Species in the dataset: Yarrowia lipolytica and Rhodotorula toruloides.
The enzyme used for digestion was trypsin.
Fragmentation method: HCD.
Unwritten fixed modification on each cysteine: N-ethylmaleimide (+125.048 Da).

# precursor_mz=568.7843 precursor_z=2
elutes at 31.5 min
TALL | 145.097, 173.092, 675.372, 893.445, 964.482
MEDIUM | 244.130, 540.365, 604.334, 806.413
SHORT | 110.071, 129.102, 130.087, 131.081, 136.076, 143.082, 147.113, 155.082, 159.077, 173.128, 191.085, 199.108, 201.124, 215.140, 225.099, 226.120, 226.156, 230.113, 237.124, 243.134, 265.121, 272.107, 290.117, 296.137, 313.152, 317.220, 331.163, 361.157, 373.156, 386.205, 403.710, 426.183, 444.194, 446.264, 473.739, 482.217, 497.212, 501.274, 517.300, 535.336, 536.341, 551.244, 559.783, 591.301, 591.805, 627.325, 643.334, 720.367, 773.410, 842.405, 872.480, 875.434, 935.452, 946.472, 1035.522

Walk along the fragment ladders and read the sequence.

Precursor m/z 568.7843 at 2+ works out to 1135.554 Da neutral mass.

y ions in order from the C-terminus, measured from water plus a proton (19.018):
y1 147.113: +128.095 = K
y3 317.220: +170.107 = a gap that fits A + V, or G + L/I (order open)
y4 446.264: +129.044 = E
y5 517.300: +71.036 = A
y6 604.334: +87.034 = S
y7 675.372: +71.038 = A
y8 806.413: +131.041 = M
y9 893.445: +87.032 = S
y10 964.482: +71.037 = A
y11 1035.522: +71.040 = A
What remains between the final y ion and the whole peptide (MH+)? 101.04 = T

Reading from the N-terminal end, the b series starts at a proton (1.007):
b2 173.092: +172.085 = a gap that fits A + T (order open)
b3 244.130: +71.038 = A
b4 331.163: +87.033 = S

Putting the steps together: TAASMASAE{170.107}K. This is not a full sequence.

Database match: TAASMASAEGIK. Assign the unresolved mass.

The gap of 170.107 is GI, calculated 170.106.
Calculated mass 1135.554 Da; observed 1135.554 Da.

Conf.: very high
Assignments: y1 +K (147.113); y3 +GI (317.220); y4 +E (446.264); y5 +A (517.300); y6 +S (604.334); y7 +A (675.372); y8 +M (806.413); y8++ (403.710); y9 +S (893.445); y10 +A (964.482); y11 +A (1035.522); b2 +TA (173.092); b3 +A (244.130); b4 +S (331.163); y1-H2O (129.102); y1-NH3 (130.087); y9-H2O (875.434); y10-H2O (946.472); y10-H2O++ (473.739); b2-H2O (155.082); b3-H2O (226.120); b4-H2O (313.152); b5-H2O (444.194); a2 (145.097); precursor-H2O++ (559.783); int AS-CO (131.081); int AA (143.082); int AS (159.077); int AAS (230.113); int ASM-H2O (272.107); int ASM (290.117); int AASM (361.157)